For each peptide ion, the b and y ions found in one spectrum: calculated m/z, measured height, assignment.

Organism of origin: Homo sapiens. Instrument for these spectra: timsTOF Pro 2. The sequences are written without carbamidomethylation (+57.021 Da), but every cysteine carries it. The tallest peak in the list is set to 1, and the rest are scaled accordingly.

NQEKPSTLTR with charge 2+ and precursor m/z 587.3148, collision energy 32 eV
243.109 -> 0.702 "b_2"
372.151 -> 0.380 "b_3"
577.330 -> 0.812 "y_5"
674.383 -> 1.000 "y_6"
802.478 -> 0.505 "y_7"
931.521 -> 0.582 "y_8"

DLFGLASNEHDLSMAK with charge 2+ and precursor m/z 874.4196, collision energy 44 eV
229.118 -> 0.591 "b_2"
349.190 -> 0.530 "y_3"
433.208 -> 0.490 "b_4"
546.292 -> 1.000 "b_5"
549.307 -> 0.182 "y_5"
664.333 -> 0.439 "y_6"
704.361 -> 0.556 "b_7"
801.392 -> 0.414 "y_7"
1044.478 -> 0.379 "y_9"
1131.510 -> 0.121 "y_10"
1199.533 -> 0.510 "b_11"
1202.547 -> 0.414 "y_11"
1372.653 -> 0.374 "y_13"

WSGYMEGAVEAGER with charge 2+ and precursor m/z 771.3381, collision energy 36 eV
304.162 -> 0.857 "y_2"
361.183 -> 1.000 "y_3"
432.220 -> 0.434 "y_4"
561.263 -> 0.635 "y_5"
625.244 -> 0.540 "b_5"
660.331 -> 0.402 "y_6"
731.368 -> 0.524 "y_7"
754.286 -> 0.556 "b_6"
788.390 -> 0.423 "y_8"
882.345 -> 0.386 "b_8"
917.432 -> 0.672 "y_9"
1048.473 -> 0.857 "y_10"
1110.456 -> 0.524 "b_10"
1181.493 -> 0.376 "b_11"
1211.536 -> 0.492 "y_11"
1268.558 -> 0.556 "y_12"
1355.590 -> 0.275 "y_13"

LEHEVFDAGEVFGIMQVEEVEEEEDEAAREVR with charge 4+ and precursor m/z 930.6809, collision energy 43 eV
274.187 -> 0.590 "y_2"
499.733 -> 0.665 "b_9 2+"
509.235 -> 0.239 "b_4"
537.762 -> 0.729 "y_9 2+"
564.254 -> 0.601 "b_10 2+"
602.284 -> 0.691 "y_10 2+"
608.304 -> 1.000 "b_5"
613.788 -> 0.654 "b_11 2+"
715.833 -> 0.825 "b_13 2+"
755.372 -> 0.186 "b_6"
830.448 -> 0.245 "y_7"
845.382 -> 0.575 "y_14 2+"
870.399 -> 0.489 "b_7"
909.903 -> 0.681 "y_15 2+"
941.436 -> 0.383 "b_8"
951.459 -> 0.452 "b_17 2+"
959.437 -> 0.931 "y_16 2+"
1015.980 -> 0.718 "b_18 2+"
1023.467 -> 0.537 "y_17 2+"
1088.987 -> 0.479 "y_18 2+"
1127.500 -> 0.404 "b_10"
1145.529 -> 0.410 "y_19 2+"
1174.040 -> 0.606 "y_20 2+"
1194.557 -> 0.479 "b_21 2+"
1226.569 -> 0.303 "b_11"
1247.574 -> 0.596 "y_21 2+"
1373.637 -> 0.495 "b_12"
1430.659 -> 0.362 "b_13"
1543.743 -> 0.681 "b_14"

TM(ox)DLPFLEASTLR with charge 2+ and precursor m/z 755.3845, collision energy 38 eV
249.090 -> 1.000 "b_2"
364.117 -> 0.419 "b_3"
476.283 -> 0.575 "y_4"
477.201 -> 0.856 "b_4"
547.320 -> 0.455 "y_5"
676.362 -> 0.371 "y_6"
789.446 -> 0.964 "y_7"
834.407 -> 0.904 "b_7"
936.515 -> 0.599 "y_8"
1033.568 -> 0.701 "y_9"
1146.652 -> 0.473 "y_10"
1261.679 -> 0.317 "y_11"

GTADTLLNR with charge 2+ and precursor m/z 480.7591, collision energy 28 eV
345.140 -> 0.388 "b_4"
402.246 -> 0.762 "y_3"
515.330 -> 0.977 "y_4"
616.378 -> 0.377 "y_5"
731.405 -> 1.000 "y_6"
802.442 -> 0.923 "y_7"

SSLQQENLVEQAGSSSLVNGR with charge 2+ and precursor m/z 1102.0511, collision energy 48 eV
346.183 -> 1.000 "y_3"
445.252 -> 0.467 "y_4"
544.273 -> 0.584 "b_5"
645.368 -> 0.220 "y_6"
673.315 -> 0.206 "b_6"
732.400 -> 0.299 "y_7"
787.358 -> 0.290 "b_7"
819.432 -> 0.612 "y_8"
876.453 -> 0.262 "y_9"
900.442 -> 0.622 "b_8"
947.490 -> 0.369 "y_10"
999.511 -> 0.561 "b_9"
1075.549 -> 0.491 "y_11"
1128.553 -> 0.360 "b_10"
1204.592 -> 0.351 "y_12"
1530.787 -> 0.299 "y_15"

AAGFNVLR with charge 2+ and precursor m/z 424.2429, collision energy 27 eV
387.271 -> 0.912 "y_3"
461.214 -> 0.458 "b_5"
501.314 -> 0.902 "y_4"
560.283 -> 0.351 "b_6"
648.383 -> 0.858 "y_5"
705.404 -> 0.780 "y_6"
776.441 -> 1.000 "y_7"

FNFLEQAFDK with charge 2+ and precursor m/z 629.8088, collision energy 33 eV
262.119 -> 0.538 "b_2"
262.140 -> 0.406 "y_2"
409.187 -> 0.939 "b_3"
409.208 -> 0.724 "y_3"
480.245 -> 1.000 "y_4"
608.304 -> 0.570 "y_5"
737.346 -> 0.406 "y_6"
779.372 -> 0.117 "b_6"
850.409 -> 0.336 "b_7"
850.430 -> 0.551 "y_7"
997.478 -> 0.192 "b_8"
997.499 -> 0.631 "y_8"
1111.542 -> 0.425 "y_9"

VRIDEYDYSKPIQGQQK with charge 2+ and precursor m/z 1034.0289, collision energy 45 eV
798.447 -> 1.000 "y_7"
891.421 -> 0.552 "b_7"
926.542 -> 0.857 "y_8"
1269.611 -> 0.609 "b_10"
1479.748 -> 0.933 "b_12"

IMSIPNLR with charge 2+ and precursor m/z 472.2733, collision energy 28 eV
332.164 -> 0.391 "b_3"
499.299 -> 0.619 "y_4"
612.383 -> 0.431 "y_5"
699.415 -> 0.962 "y_6"
830.455 -> 1.000 "y_7"

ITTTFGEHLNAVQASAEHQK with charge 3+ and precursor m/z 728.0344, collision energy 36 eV
742.381 -> 0.201 "b_14 2+"
770.379 -> 0.467 "y_7"
809.900 -> 0.631 "y_15 2+"
887.426 -> 0.351 "b_8"
898.438 -> 0.673 "y_8"
933.958 -> 1.000 "y_17 2+"
1018.495 -> 0.682 "b_19 2+"
1185.590 -> 0.243 "b_11"